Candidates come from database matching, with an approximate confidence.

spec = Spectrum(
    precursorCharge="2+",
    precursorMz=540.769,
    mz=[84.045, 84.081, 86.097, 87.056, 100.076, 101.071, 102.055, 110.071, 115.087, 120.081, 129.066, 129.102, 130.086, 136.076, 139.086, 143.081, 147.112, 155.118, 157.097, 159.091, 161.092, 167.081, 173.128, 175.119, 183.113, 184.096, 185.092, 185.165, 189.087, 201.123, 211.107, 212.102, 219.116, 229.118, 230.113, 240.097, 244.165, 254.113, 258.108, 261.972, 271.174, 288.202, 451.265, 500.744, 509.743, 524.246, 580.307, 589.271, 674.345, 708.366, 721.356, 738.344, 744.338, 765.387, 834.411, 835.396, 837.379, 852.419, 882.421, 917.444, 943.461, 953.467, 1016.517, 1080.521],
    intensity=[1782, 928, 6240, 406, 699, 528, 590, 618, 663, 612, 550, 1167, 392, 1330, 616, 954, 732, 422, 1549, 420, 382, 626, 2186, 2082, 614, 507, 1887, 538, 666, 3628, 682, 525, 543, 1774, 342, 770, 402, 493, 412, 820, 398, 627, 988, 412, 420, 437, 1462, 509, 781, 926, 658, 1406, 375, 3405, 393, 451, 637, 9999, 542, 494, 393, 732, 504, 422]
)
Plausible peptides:
1) AASLSM[Oxidation]DLTR (30%)
Neutral mass: 1079.523 Da
What each peak is: 86.10 -> imm L/I, 175.12 -> y1, 738.34 -> y6, 143.08 -> b2, 674.35 -> y6-CH4SO, 115.09 -> a2, 212.10 -> b3-H2O, 834.41 -> y7-NH3, 230.11 -> b3

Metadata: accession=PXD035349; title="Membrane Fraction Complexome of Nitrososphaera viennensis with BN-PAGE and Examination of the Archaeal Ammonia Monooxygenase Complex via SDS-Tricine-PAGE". The sample was obtained from Nitrososphaera viennensis EN76. The study characterises the membrane protein complexes of the ammonia-oxidizing archaeon Nitrososphaera viennensis to determine the subunit composition of the ammonia monooxygenase (AMO) complex. Membrane proteins from bioreactor-grown cells were separated by blue native PAGE, and gel bands were analysed by proteomics. The main AMO band was further resolved by SDS-Tricine-PAGE, and an AmoC band was digested with trypsin, chymotrypsin or GluC to distinguish AmoC homologs. The sample: strain: EN76; material: membrane fraction; medium: freshwater medium with ammonium chloride and pyruvate; setting: continuous bioreactor culture; extract: n-dodecyl-beta-D-maltoside solubilised membrane proteins, gel bands. Proteolytic enzyme: trypsin. Mass spectrometer: Q Exactive HF. Fragment peaks have been charge-reduced to 1+ wherever their charge could be determined.